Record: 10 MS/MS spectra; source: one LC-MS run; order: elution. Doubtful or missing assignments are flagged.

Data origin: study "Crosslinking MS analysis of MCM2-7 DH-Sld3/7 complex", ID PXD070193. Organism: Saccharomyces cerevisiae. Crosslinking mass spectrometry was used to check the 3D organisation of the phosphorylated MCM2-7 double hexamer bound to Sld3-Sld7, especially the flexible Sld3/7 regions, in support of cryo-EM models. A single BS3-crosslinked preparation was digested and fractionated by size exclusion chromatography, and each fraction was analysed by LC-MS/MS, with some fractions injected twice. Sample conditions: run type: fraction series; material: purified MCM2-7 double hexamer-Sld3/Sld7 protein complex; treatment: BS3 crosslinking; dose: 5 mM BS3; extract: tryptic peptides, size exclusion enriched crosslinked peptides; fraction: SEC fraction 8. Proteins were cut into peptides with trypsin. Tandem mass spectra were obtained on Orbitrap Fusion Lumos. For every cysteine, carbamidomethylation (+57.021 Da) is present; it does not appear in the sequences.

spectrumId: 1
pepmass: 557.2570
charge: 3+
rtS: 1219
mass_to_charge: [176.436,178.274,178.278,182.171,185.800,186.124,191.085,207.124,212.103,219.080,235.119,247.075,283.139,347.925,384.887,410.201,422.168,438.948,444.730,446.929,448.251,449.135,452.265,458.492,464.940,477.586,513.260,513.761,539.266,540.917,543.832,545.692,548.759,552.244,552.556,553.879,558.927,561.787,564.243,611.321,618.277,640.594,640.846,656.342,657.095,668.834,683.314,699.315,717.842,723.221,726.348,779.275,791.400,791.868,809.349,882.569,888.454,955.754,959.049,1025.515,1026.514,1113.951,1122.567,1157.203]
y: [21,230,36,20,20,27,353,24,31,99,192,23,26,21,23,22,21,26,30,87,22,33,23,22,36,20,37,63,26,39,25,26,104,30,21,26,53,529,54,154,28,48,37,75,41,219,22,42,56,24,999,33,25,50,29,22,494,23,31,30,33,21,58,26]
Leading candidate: SMDDVPHPNASAVSSR
How sure: confident, 99%
Lower-ranked matches: none close
Monoisotopic mass: 1668.7526 Da
Protein's organism: Saccharomyces cerevisiae
Specificity: one end was not made by the enzyme
Order taken from the database: N9-A12, V13-R16
Annotation: y(14) 2+ (726.348); y(11) 2+ (561.787); y(9) (888.454); a(2) (191.085); y(13) 2+ (668.834); int. PH (235.119); y(12) 2+ (611.321); b(2) (219.080); y(11) (1122.567); y(14)-NH3 2+ (717.842); y(15) 2+ (791.868); y(10) 2+ (513.260); y(10) isotope (1026.514); b(4) (449.135); int. PN (212.103); y(10) (1025.515); y(9) 2+ (444.730); int. PNA (283.139); y(8) (791.400); int. PH-CO (207.124); int. MD (247.075); y(4) (448.251)

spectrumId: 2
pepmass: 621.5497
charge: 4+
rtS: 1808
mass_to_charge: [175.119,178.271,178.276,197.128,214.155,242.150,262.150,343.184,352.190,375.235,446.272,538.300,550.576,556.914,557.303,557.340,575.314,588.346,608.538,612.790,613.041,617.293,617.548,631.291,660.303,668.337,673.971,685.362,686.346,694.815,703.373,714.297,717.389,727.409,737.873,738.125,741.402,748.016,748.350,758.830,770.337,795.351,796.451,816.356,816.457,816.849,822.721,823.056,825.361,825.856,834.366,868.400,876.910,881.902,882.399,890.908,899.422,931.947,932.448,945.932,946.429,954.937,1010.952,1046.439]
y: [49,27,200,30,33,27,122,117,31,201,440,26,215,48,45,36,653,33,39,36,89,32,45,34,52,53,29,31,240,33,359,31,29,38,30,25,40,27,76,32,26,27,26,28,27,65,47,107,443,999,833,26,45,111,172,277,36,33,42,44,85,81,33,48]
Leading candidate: unassigned

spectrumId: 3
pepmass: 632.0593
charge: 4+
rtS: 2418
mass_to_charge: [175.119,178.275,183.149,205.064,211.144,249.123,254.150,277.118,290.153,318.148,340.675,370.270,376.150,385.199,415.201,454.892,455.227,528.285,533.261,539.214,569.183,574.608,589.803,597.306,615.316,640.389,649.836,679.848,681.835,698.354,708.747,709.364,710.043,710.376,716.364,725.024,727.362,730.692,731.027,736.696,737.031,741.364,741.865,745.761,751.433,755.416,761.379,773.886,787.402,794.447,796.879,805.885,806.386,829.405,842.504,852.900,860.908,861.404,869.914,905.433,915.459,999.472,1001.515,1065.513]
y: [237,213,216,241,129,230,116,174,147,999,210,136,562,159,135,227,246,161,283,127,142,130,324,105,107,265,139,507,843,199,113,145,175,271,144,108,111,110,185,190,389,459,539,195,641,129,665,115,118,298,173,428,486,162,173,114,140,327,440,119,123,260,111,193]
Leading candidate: M(ox)GIPLSTAQETWLYM(diox)DHSIKR
How sure: possible, 55%
Lower-ranked matches: M(ox)GIPLSTAQETW(diox)LYMDHSIKR - unlikely, 35%
Protein's organism: Saccharomyces cerevisiae
Annotation for the first candidate: b(3) (318.148); y(10)-H2O 2+ (681.835); y(11) 2+ isotope (741.865); y(12) 2+ isotope (806.386); y(11) 2+ (741.364); y(13) 2+ (869.914); y(12) 2+ (805.885); y(18) 3+ isotope (737.031); y(13)-NH3 2+ (861.404); y(5) (640.389); y(16) 2+ (999.472); b(2) (205.064); y(1) (175.119); int. IP-CO (183.149); b(7)-H2O (698.354); y(18) 3+ (736.696); y(12)-H2O 2+ (796.879); b(5) (528.285); a(3) (290.153); b(7) (716.364); y(13)-H2O 2+ (860.908); b(4) (415.201); int. IP (211.144); y(6) (755.416); b(9) (915.459); y(14) 2+ (905.433); b(8) (787.402); b(3)-CH4SO (254.150); b(6) (615.316); b(6)-H2O (597.306)

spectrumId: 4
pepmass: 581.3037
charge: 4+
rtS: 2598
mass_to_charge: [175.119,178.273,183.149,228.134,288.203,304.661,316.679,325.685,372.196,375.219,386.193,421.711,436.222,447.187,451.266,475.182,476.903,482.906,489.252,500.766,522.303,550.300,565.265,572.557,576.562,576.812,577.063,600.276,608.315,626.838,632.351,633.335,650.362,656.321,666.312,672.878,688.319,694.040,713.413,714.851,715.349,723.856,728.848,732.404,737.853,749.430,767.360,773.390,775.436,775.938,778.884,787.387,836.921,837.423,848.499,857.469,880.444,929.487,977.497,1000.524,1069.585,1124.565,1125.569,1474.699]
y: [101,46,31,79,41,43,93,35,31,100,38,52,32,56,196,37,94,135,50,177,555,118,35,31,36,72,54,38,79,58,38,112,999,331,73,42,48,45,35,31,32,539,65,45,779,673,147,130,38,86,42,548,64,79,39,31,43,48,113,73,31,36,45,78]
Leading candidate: TKRPVMSEAVN(-nh3)DYVVQAYIR
How sure: likely, 75%
Lower-ranked matches: none close
Annotation: y(5) (650.362); b(13) 2+ (737.853); y(6) (749.430); y(4) (522.303); b(14) 2+ (787.387); b(12) 2+ (656.321); y(3) (451.266); b(9) 2+ (500.766); b(10) 2+ (550.300); y(5)-NH3 (633.335); y(1) (175.119); y(6) 2+ (375.219); int. VQ (228.134); b(15) 2+ isotope (837.423); b(13) (1474.699); b(9) (1000.524); b(13)-H2O 2+ (728.848); b(15) 2+ (836.921); int. VMSE (447.187); b(8) (929.487); y(6)-NH3 (732.404); y(2) (288.203); y(7) (848.499); int. VN(-nh3)DY (475.182); y(5) 2+ (325.685); b(6) (713.413)

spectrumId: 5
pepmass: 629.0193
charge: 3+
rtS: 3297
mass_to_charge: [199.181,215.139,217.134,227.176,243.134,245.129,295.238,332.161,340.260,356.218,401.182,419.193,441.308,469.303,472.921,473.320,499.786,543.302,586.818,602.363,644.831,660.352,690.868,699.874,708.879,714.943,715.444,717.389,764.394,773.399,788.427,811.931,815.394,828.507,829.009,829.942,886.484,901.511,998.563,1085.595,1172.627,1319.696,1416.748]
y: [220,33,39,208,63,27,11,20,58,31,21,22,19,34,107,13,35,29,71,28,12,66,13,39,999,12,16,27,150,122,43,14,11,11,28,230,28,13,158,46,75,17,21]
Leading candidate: LLLEPFSSPIADEK(ac)RK
How sure: probable, 90%
Lower-ranked matches: none close
Monoisotopic mass: 1884.0357 Da
Protein's organism: Saccharomyces cerevisiae
Order taken from the database: K14-K16
Annotation: y(12) 2+ (708.879); y(14) 2+ (829.942); a(2) (199.181); b(2) (227.176); y(8) (998.563); y(13)-H2O 2+ (764.394); y(13) 2+ (773.399); y(10) (1172.627); y(10) 2+ (586.818); y(11) 2+ (660.352); int. LE (243.134); b(3) (340.260); y(9) (1085.595); y(6) (788.427); y(12)-H2O 2+ (699.874); int. PF-CO (217.134); y(8) 2+ (499.786); b(4) (469.303); int. LE-CO (215.139); int. LLE (356.218); y(9) 2+ (543.302); y(15) 2+ (886.484); y(4) (602.363); int. PF (245.129); y(5) (717.389); int. PFSS (419.193); y(12) (1416.748); int. PFS (332.161); a(4) (441.308); y(11) (1319.696); y(7) (901.511); y(3) (473.320)

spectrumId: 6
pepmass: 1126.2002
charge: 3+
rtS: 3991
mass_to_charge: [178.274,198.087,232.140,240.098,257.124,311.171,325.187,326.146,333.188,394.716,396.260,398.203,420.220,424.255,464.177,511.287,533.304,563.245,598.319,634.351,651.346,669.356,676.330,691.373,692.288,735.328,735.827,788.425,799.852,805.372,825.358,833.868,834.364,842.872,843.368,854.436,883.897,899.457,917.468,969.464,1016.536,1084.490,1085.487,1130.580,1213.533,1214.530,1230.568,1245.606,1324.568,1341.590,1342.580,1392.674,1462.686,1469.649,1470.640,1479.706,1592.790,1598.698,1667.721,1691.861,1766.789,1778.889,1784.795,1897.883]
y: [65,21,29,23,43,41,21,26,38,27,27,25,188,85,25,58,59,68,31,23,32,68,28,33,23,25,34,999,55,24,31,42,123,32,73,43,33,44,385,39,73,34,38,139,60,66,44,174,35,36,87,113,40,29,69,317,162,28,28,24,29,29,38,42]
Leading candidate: LPNVSSAGQDDEQQQ(deam)SVISFDNVEPGTISTGR
How sure: possible, 50%
Lower-ranked matches: LPNVSSAGQDDEQ(deam)QQSVISFDNVEPGTISTGR - unlikely, 25%; LPNVSSAGQDDEQQ(deam)QSVISFDNVEPGTISTGR - unlikely, 20%
Protein's organism: Saccharomyces cerevisiae
Annotation for the first candidate: y(8) (788.425); y(9) (917.468); y(14) (1479.706); y(4) (420.220); y(12) (1245.606); y(15) (1592.790); y(11) (1130.580); y(13) (1392.674); b(4) (424.255); y(10) (1016.536); b(7) (669.356); b(12) isotope (1214.530); b(12) (1213.533); y(5) (533.304); b(5) (511.287); y(9)-H2O (899.457); int. QQ (257.124); b(9) (854.436); b(18) (1897.883); int. PNV (311.171); y(14)-NH3 (1462.686); b(10) (969.464); y(3) (333.188); b(11) isotope (1085.487); b(17) (1784.795); b(13) (1341.590); b(13)-NH3 (1324.568); b(11) (1084.490); y(7) (691.373); b(7)-H2O (651.346); b(6) (598.319); y(2) (232.140); b(17)-H2O (1766.789); y(17) (1778.889); b(14) (1469.649); b(15) (1598.698); b(16)-H2O (1667.721); a(4) (396.260); y(8) 2+ (394.716); int. PNVS (398.203); int. SFDN (464.177); y(16) (1691.861); y(6) (634.351); b(3) (325.187)

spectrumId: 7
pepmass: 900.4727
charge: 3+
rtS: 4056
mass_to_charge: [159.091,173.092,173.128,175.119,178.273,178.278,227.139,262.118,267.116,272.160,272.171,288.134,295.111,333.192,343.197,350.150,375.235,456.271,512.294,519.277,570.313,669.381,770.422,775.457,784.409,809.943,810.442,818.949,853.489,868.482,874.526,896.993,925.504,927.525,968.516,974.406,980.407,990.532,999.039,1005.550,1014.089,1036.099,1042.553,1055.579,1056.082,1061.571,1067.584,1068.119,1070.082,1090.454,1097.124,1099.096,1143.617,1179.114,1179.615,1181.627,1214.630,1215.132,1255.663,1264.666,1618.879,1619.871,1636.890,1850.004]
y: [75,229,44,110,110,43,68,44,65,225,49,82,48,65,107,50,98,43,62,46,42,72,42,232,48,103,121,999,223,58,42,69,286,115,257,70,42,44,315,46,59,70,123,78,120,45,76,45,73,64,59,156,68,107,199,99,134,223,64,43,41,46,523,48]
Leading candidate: FSAFQECKIQELSQQVPVGHIPR selected as M+1
How sure: possible, 55%
Lower-ranked matches: none close
Annotation: y(7) (775.457); y(1) (175.119); b(3)-H2O (288.134); y(2) (272.171); y(8) (874.526)

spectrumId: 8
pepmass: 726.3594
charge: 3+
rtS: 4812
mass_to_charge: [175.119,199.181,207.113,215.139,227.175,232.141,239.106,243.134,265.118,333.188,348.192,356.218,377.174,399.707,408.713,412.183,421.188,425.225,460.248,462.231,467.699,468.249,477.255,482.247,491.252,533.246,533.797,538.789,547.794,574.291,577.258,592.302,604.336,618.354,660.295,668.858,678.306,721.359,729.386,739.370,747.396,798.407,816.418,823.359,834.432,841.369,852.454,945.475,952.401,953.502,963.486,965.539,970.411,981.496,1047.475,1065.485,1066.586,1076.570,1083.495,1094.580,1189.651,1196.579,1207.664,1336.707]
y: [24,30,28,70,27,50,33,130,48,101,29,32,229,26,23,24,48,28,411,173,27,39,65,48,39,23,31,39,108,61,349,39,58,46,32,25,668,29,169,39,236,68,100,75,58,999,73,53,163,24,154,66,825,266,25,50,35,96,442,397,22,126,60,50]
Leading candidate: not identified

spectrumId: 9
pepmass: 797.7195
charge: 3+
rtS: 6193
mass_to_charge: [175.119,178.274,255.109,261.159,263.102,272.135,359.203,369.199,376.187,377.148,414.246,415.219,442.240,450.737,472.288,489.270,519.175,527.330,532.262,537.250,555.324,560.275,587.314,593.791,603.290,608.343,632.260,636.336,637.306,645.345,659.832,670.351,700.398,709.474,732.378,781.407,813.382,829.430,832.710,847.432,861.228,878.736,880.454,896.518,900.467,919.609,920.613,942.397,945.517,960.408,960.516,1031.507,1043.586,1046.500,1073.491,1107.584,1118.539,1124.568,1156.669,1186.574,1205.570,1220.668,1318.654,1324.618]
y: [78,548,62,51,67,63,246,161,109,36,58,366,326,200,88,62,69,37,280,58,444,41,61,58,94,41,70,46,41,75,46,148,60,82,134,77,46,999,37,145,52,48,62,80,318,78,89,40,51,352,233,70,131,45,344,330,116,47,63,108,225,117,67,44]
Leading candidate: DRGIIDKIIS(ph)S(ph)MAPSIYGHR selected as M+2
How sure: probable, 90%
Lower-ranked matches: none close
Monoisotopic mass: 2388.1062 Da
Protein's organism: Saccharomyces cerevisiae
Order taken from the database: D1-R2, G3-I4, K7-S11, G18-H19
Annotation: y(7) (829.430); b(5) (555.324); y(7) 2+ (415.219); b(4) (442.240); y(8) (900.467); y(4) (532.262); y(8) 2+ (450.737); y(3) (369.199); b(6) (670.351); y(6) (732.378); y(1) (175.119); y(5) (645.345); y(9) (1031.507); b(2) (272.135); b(2)-NH3 (255.109); a(4) (414.246); a(5) (527.330)

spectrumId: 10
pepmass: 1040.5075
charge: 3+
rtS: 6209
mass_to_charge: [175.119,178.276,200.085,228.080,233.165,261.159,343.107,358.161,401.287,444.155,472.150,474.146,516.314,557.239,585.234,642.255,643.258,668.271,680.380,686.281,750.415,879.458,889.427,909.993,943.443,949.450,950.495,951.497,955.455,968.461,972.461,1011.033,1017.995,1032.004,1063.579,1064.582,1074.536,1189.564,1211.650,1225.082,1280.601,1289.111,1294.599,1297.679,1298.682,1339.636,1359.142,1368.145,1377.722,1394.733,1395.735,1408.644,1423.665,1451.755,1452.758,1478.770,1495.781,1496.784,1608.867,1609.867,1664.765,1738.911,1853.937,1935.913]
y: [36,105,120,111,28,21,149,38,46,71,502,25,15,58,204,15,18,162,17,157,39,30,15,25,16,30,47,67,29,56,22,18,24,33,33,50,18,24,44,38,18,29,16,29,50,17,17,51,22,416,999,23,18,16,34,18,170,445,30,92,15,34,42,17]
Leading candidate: LS(ph)EAIARANCVDEITPSFIAEAYDLLR selected as M+2
How sure: probable, 90%
Lower-ranked matches: none close
Monoisotopic mass: 3116.4890 Da
Protein's organism: Saccharomyces cerevisiae
Order taken from the database: L1-E13, S17-F18, A22-Y23
Annotation: y(12) isotope (1395.735); y(13) isotope (1496.784); y(12) (1394.733); y(13) (1495.781); y(14) isotope (1609.867); y(8) isotope (951.497); y(9) isotope (1064.582); y(11) isotope (1298.682); y(8) (950.495); y(3) (401.287); y(6) (750.415); y(1) (175.119); y(9) (1063.579); y(7) (879.458); y(14) (1608.867); y(11) (1297.679); y(4) (516.314)